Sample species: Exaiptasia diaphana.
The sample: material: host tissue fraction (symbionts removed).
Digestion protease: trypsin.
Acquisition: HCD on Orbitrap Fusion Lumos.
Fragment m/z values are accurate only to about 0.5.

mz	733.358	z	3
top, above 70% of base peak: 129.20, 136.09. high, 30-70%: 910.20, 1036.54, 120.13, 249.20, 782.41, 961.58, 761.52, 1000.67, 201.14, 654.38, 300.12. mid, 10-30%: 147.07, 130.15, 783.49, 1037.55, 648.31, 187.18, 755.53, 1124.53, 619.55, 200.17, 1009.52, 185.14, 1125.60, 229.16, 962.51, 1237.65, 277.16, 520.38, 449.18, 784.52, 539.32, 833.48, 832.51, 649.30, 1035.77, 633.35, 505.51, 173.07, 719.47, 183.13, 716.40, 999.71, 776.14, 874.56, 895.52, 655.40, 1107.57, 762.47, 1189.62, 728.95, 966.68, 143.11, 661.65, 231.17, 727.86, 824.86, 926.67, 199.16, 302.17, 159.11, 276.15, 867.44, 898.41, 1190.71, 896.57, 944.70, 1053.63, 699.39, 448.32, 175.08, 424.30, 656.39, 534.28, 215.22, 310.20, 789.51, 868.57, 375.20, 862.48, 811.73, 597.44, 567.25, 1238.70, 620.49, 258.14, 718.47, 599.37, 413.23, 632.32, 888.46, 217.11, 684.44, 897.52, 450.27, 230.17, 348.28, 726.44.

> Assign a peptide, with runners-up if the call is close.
{"KAFDDAIAELDNLKDDNYK": 0.99}

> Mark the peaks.
120.13: immonium F
129.20: y1-18
136.09: immonium Y
147.07: y1
183.13: b2-17
200.17: b2
310.20: y2
424.30: y3
539.32: y4
619.55: y10^2
648.31: b6
654.38: y5
719.47: y12^2
761.52: b7
762.47: b7 isotope
776.14: y13^2
782.41: y6
811.73: y14^2
832.51: b8
895.52: y7
926.67: y16^2
961.58: b9
962.51: b9 isotope
1009.52: y8
1035.77: y18^2
1124.53: y9
1189.62: b11
1190.71: b11 isotope
1237.65: y10
1238.70: y10 isotope

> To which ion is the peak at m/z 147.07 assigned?
The peak at m/z 147.07 comes from y1, that is, the last residue (K), charge 1+.